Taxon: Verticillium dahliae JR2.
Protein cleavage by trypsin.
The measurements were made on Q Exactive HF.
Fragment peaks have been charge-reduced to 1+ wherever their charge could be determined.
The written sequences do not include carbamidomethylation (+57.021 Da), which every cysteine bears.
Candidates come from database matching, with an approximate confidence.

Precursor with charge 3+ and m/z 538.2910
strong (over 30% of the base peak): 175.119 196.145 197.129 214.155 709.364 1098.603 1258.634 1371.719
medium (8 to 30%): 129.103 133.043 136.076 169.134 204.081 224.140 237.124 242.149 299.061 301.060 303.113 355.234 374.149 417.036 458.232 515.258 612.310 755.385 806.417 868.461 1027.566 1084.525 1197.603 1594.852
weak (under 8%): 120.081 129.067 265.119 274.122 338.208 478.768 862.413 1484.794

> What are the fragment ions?
m/z 175.119: y1
m/z 458.232: y4
m/z 478.768: y9^2+
m/z 1027.566: y10
m/z 1098.603: y11
m/z 1258.634: y12
m/z 1371.719: y13
m/z 1484.794: y14
m/z 242.149: b2
m/z 355.234: b3
m/z 755.385: y7-NH3
m/z 868.461: y8-NH3
m/z 224.140: b2-H2O
m/z 338.208: b3-NH3
m/z 214.155: a2
m/z 274.122: int. LC
m/z 303.113: int. CAA
m/z 374.149: int. CAAA
m/z 133.043: imm. C(cam)

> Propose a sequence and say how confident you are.
QLLCAAAIGTRPADR [0.99]